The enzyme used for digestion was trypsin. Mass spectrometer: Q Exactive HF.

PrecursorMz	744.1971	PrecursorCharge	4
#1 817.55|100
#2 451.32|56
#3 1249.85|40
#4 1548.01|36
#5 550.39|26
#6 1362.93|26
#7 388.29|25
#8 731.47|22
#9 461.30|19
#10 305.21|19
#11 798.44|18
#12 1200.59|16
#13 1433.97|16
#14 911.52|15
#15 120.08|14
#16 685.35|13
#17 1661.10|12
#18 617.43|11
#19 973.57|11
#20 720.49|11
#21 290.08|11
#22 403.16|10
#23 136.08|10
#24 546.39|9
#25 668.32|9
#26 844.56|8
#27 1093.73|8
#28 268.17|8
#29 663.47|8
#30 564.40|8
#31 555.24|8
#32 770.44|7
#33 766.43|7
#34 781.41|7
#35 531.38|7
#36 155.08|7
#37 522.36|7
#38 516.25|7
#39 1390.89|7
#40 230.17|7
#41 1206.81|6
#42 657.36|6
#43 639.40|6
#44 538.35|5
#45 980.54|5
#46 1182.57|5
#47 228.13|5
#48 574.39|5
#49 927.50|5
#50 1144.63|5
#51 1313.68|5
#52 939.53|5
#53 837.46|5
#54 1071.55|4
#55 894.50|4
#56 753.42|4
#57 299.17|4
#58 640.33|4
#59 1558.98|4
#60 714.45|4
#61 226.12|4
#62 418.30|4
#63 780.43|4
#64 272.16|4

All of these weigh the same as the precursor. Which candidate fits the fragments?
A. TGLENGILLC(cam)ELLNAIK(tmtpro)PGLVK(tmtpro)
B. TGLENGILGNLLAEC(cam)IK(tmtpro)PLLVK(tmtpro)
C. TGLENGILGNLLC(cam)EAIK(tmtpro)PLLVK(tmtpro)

TGLENGILLC(cam)ELLNAIK(tmtpro)PGLVK(tmtpro), candidate A. b and y ions matched in the spectrum: 17 for A, 6 for B and 6 for C.

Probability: 99%
Fragment ions: 155.08 (internal PG), 228.13 (internal LN), 268.17 (internal PGL), 272.16 (b3), 290.08 (internal C(cam)E), 299.17 (internal LNA), 305.21 (intact tag), 403.16 (internal LC(cam)E), 451.32 (y1), 516.25 (internal LLC(cam)E), 546.39 (internal IK(tmtpro)), 550.39 (y2), 555.24 (b6-NH3), 617.43 (internal AIK(tmtpro)), 657.36 (a7), 663.47 (y3), 668.32 (b7-NH3), 685.35 (b7), 720.49 (y4), 731.47 (internal NAIK(tmtpro)), 770.44 (a8), 780.43 (b8-H2O), 781.41 (b8-NH3), 798.44 (b8), 817.55 (y5), 894.50 (b9-NH3), 911.52 (b9), 1071.55 (b10), 1182.57 (b11-H2O), 1200.59 (b11), 1249.85 (y6), 1313.68 (b12), 1362.93 (y7), 1433.97 (y8), 1548.01 (y9), 1661.10 (y10)